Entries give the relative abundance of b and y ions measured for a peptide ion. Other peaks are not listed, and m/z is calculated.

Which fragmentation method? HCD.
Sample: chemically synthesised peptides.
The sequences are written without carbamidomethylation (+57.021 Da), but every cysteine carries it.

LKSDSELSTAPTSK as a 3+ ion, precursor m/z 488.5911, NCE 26
147.11	13	y1
216.63	10	y4++
234.14	8	y2
242.19	12	b2
302.67	4	y6++
330.66	12	b6++
335.19	4	y3
346.18	16	y7++
387.21	15	b7++
402.73	5	y8++
430.72	4	b8++
432.25	68	y4
444.25	3	b4
503.28	48	y5
531.28	24	b5
604.33	74	y6
611.79	7	y12++
660.32	94	b6
675.84	12	y13++
691.36	100	y7
773.40	31	b7
804.45	10	y8
860.44	7	b8

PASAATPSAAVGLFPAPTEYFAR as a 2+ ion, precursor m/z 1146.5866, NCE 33
169.10	19	b2
175.12	8	y1
246.16	3	y2
256.13	46	b3
327.17	49	b4
393.22	4	y3
398.20	43	b5
499.25	35	b6
556.29	16	y4
683.34	4	b8
685.33	3	y5
754.37	6	b9
825.41	7	b10
883.43	25	y7
924.48	5	b11
954.47	7	y8
1051.52	100	y9
1094.58	3	b13
1198.59	39	y10
1311.67	10	y11
1368.69	60	y12
1467.76	27	y13
1538.80	23	y14
1609.84	9	y15
1696.87	6	y16
1793.92	70	y17
1894.97	6	y18
1966.01	3	y19

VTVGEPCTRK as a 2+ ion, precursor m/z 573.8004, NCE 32
147.11	1	y1
201.12	36	b2
300.19	1	b3
303.21	1	y2
331.18	16	y5++
357.21	5	b4
395.70	1	y6++
404.26	2	y3
424.21	14	y7++
473.74	41	y8++
486.26	3	b5
524.27	28	y9++
564.29	3	y4
661.35	100	y5
790.39	10	y6
847.41	78	y7
946.48	47	y8
1000.49	1	b9
1047.53	9	y9

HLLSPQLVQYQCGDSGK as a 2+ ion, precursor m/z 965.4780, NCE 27
147.11	3	y1
204.13	7	y2
251.15	100	b2
291.17	18	y3
364.23	30	b3
451.27	45	b4
463.21	7	y5
623.25	19	y6
676.38	8	b6
740.35	9	y13++
751.30	12	y7
789.46	13	b7
888.53	19	b8
892.43	3	b16++
914.37	20	y8
1016.59	11	b9
1042.43	22	y9
1141.49	16	y10
1179.65	6	b10
1254.58	10	y11
1307.71	8	b11
1382.64	2	y12
1479.69	58	y13
1524.76	3	b13
1566.72	33	y14
1639.79	6	b14
1679.81	35	y15
1792.89	3	y16

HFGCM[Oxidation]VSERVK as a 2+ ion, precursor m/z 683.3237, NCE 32
147.11	6	y1
285.13	100	b2
342.16	3	b3
402.28	9	y3
502.19	3	b4
541.26	4	y9++
560.74	10	b9++
610.27	11	b10++
614.79	19	y10++
618.36	11	y5
717.43	7	y6
864.46	4	y7
1024.49	5	y8
1081.51	49	y9
1228.58	21	y10

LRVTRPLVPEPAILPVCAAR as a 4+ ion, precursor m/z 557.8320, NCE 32
175.12	3	y1
239.12	1	y4++
246.16	1	y2
317.19	2	y3
337.18	31	y6++
387.91	1	b10+++
393.72	6	y7++
468.31	4	b8++
477.22	17	y4
576.29	11	y5
581.36	32	b10++
629.89	2	b11++
665.40	92	b12++
673.35	100	y6
721.95	97	b13++
723.46	8	b6
778.49	21	b14++
786.43	9	y7
899.51	2	y8

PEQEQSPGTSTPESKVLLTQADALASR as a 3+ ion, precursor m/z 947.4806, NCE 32
175.12	23	y1
227.10	75	b2
262.15	8	y2
333.19	13	y3
355.16	91	b3
446.27	6	y4
484.20	51	b4
517.31	73	y5
523.29	10	y10++
612.26	32	b5
632.34	21	y6
693.41	5	y13++
699.29	39	b6
703.37	40	y7
736.93	5	y14++
831.43	44	y8
841.90	6	b16++
849.97	18	y16++
853.37	4	b8
898.44	5	b17++
900.50	4	y17++
932.48	100	y9
954.42	9	b9
1023.05	6	y20++
1045.56	73	y10
1071.57	42	y21++
1115.09	17	y22++
1142.50	11	b11
1158.65	84	y11
1162.57	5	b22++
1257.72	46	y12
1385.81	9	y13
1472.84	8	y14
1698.94	16	y16